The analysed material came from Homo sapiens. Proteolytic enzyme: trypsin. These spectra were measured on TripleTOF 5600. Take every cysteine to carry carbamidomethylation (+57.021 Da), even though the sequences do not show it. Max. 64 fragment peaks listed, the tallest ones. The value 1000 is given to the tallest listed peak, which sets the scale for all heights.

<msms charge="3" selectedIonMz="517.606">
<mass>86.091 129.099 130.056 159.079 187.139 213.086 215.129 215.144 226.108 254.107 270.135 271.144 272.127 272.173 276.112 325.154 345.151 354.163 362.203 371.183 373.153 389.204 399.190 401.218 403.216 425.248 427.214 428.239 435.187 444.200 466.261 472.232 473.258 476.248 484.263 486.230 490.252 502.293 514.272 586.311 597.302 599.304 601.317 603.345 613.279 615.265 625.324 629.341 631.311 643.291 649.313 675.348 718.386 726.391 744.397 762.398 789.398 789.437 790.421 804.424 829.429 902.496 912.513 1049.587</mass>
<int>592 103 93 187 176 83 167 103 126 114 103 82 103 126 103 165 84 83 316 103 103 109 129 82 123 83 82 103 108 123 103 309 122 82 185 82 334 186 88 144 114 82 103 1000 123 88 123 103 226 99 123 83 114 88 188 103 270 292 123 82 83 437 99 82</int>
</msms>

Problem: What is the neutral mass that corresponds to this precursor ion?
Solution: The calculation (m/z − 1.00728) × 3 returns 1549.796 Da.

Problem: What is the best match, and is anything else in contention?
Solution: LTSTVM[+15.9949]LWLQTNK (0.99)

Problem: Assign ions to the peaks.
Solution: y3 = 362.203; y4 = 490.252; y5 = 603.345; y6 = 789.437; y7 = 902.496; y10 2+ = 625.324; b4 = 403.216; b5 = 502.293; b6 = 649.313; b7 = 762.398; y5-NH3 = 586.311; b5-H2O = 484.263; b6-H2O = 631.311; b7-H2O = 744.397; a2 = 187.139; STVM[+15.9949] internal = 435.187

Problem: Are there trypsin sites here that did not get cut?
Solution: There are none.